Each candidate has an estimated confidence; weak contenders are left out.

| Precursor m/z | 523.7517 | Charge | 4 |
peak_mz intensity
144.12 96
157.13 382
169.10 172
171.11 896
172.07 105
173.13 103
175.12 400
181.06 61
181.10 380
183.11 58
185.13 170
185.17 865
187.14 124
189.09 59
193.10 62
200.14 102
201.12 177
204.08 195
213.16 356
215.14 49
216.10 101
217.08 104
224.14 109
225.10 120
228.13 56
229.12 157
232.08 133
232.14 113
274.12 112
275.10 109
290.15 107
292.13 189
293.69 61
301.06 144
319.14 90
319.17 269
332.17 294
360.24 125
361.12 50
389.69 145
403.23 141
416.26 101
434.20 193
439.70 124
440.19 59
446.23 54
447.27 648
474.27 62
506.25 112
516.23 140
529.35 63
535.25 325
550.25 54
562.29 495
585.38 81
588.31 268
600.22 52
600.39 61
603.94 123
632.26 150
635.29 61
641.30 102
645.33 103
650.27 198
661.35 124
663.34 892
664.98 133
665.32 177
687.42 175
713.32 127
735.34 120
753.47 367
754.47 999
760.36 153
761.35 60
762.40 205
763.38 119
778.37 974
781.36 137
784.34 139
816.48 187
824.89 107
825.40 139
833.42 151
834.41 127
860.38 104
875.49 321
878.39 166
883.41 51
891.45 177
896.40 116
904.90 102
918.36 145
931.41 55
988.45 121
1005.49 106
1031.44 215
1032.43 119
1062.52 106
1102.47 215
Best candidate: VALC[+57.0215]SHSQFGNLDTDSGRK, probability 99%
PTMs: carbamidomethylation on C4
Elemental formula: C86H138N28O31S
Precursor mass error: -1.3 ppm
Intensity explained: 35%
Cleavages seen: 13 of 18
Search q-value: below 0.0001
Species: Paracoccus denitrificans
Neutral mass: 2090.978 Da
Stretches of unproven order: S5-Q8, G17-K19
Peak identities:
m/z 171.11: b2
m/z 224.14: y4++
m/z 319.14: int(FGN)
m/z 332.17: y6++
m/z 360.24: y3
m/z 389.69: y7++
m/z 446.23: y8++
m/z 447.27: y4
m/z 535.25: b10-H2O++
m/z 562.29: y5
m/z 641.30: y17+++
m/z 645.33: y6-H2O
m/z 663.34: y6
m/z 664.98: y18+++
m/z 665.32: y18+++ 13C
m/z 760.36: y7-H2O
m/z 761.35: y7-NH3
m/z 778.37: y7
m/z 824.89: y15++
m/z 825.40: y15++ 13C
m/z 883.41: b8
m/z 891.45: y8
m/z 904.90: y16++
m/z 988.45: y18-NH3++
m/z 1005.49: y9
m/z 1062.52: y10

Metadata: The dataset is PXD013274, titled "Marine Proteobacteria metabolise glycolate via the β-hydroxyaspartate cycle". This sample is of Paracoccus denitrificans PD1222 origin. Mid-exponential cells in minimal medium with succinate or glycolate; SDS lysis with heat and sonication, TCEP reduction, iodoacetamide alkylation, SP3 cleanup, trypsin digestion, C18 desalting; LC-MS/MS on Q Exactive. Conditions of this sample: strain: PD1222; material: cells; time: mid-exponential phase; extract: SDS lysate, tryptic peptides (SP3). For digestion, trypsin was used. The experiment used Q Exactive as its mass spectrometer.